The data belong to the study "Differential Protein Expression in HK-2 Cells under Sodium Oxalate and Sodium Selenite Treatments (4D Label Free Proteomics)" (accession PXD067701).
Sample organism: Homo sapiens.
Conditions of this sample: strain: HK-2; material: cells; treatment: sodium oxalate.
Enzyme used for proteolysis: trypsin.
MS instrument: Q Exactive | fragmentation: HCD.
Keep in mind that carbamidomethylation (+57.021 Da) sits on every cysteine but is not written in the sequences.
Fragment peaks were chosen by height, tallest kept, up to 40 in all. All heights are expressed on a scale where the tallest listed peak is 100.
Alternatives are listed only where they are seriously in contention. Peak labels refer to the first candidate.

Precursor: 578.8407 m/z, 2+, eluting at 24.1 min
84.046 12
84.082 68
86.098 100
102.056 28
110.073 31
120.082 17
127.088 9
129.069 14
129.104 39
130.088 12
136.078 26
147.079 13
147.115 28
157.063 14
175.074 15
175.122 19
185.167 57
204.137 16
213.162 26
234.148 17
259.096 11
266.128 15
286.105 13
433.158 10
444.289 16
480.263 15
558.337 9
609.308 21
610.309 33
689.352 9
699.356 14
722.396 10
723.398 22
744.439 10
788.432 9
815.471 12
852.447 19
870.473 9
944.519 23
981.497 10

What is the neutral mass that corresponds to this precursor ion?
Computed: 1155.667 Da. Method: (m/z − 1.00728) × 2.

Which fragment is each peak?
ion	m/z
y1 +K	147.12
y2 +S	234.15
y4 +PI	444.29
y5 +N	558.34
y7 +SV	744.44
y8 +A	815.47
y9 +E	944.52
b2 +IV	213.16
y1-H2O	129.10
y1-NH3	130.09
a2	185.17
imm. E-H2O	84.05
imm. K-NH3	84.08
imm. L/I	86.10
imm. E	102.06

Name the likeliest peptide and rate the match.
IVEASVNPISK
Conf.: 0.99
Alternative assignments: none in contention

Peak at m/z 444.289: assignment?
m/z 444.289: y4, the last 4 residues (PISK), charge 1+.

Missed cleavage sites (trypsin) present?
There are none.

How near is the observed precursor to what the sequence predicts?
Compared with the calculated m/z (578.8322), the error amounts to +14.6 ppm.

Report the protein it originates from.
Erbin (ERBIN, Q96RT1), residues 119 to 129.